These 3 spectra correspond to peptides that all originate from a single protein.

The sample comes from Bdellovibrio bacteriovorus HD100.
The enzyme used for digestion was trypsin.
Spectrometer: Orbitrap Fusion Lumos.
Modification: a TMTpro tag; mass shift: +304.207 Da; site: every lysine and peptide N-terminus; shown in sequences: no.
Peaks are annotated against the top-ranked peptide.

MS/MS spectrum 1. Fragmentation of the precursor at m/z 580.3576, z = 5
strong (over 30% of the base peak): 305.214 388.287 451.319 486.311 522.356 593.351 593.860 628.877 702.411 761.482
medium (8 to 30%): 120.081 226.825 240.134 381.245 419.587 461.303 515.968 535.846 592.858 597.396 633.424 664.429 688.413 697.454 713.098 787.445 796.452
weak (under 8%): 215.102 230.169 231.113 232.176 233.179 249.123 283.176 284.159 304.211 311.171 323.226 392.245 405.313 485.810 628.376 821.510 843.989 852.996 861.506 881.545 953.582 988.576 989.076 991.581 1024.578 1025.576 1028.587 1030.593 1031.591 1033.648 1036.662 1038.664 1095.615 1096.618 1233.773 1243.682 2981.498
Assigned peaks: {"y1+ +K": 451.32, "y2+ +A": 522.36, "y4+ +AA": 664.43, "y5+ +P": 761.48, "y5++": 381.25, "y6++ +K": 597.40, "y8++ +SI": 697.45, "y10++ +FT": 821.51, "b1+ +S": 392.25, "b3++ +FK": 486.31, "b4++ +V": 535.85, "b6++ +DA": 628.88, "b7++ +F": 702.41, "b9++ +TS": 796.45, "b10++ +I": 853.00, "b11+++ +K": 713.10, "b9-H2O++": 787.45, "b10-H2O++": 843.99, "int VD": 215.10, "int FT-H2O": 231.11, "int PAA": 240.13, "int FT": 249.12, "int PAAA": 311.17, "int SIK": 633.42, "immonium F": 120.08, "whole tag": 305.21}
First choice: SFKVDAFTSIKPAAAK
Confidence: 99%

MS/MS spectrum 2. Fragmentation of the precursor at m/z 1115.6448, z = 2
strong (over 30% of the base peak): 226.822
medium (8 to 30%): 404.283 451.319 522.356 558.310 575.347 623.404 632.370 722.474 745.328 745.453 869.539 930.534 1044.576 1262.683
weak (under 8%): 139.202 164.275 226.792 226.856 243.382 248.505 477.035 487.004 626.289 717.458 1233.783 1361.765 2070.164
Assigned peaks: {"y1+ +K": 451.32, "y2+ +A": 522.36, "y3+ +T": 623.40, "y4+ +V": 722.47, "y5+ +F": 869.54, "b1+ +V": 404.28, "b3+ +GN": 575.35, "b4+ +G": 632.37, "b5+ +I": 745.45, "b7+ +GQ": 930.53, "b8+ +N": 1044.58, "b10+ +AF": 1262.68, "a5+": 717.46}
First choice: VGNGIGQNAFVFVTAK
Confidence: 99%

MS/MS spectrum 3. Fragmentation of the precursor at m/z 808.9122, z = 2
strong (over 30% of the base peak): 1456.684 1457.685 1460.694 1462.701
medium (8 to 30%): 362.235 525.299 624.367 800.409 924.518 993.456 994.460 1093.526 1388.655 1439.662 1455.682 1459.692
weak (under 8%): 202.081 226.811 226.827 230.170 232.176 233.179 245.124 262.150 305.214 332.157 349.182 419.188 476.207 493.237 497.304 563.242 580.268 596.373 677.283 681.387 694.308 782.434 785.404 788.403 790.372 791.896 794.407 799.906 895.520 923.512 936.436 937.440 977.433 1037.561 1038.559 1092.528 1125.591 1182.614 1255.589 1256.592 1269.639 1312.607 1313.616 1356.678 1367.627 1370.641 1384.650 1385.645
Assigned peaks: {"y2+ +SR": 262.15, "y3+ +S": 349.18, "y5+ +GS": 493.24, "y6+ +S": 580.27, "y7+ +N": 694.31, "y9+ +EI": 936.44, "y10+ +G": 993.46, "y11+ +V": 1092.53, "y12+ +Y": 1255.59, "b1+ +G": 362.24, "b2+ +Y": 525.30, "b3+ +V": 624.37, "b4+ +G": 681.39, "b6+ +EI": 923.51, "b7+ +N": 1037.56, "y2-NH3+": 245.12, "y3-NH3+": 332.16, "y4-NH3+": 419.19, "y5-NH3+": 476.21, "y6-NH3+": 563.24, "y7-NH3+": 677.28, "y8-NH3+": 790.37, "a2+": 497.30, "a3+": 596.37, "a6+": 895.52, "precursor-H2O++": 799.91, "whole tag": 305.21, "y9+ M+1": 937.44}
First choice: GYVGEINSGSSSR
Confidence: 99%

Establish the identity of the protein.
Molybdopterin oxidoreductase, iron-sulfur binding subunit (hmoA, Q6MML9).

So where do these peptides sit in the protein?
GYVGEINSGSSSR (574-586), SFKVDAFTSIKPAAAK (587-602), VGNGIGQNAFVFVTAK (698-713).

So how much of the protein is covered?
45 of 1033 residues covered (4%).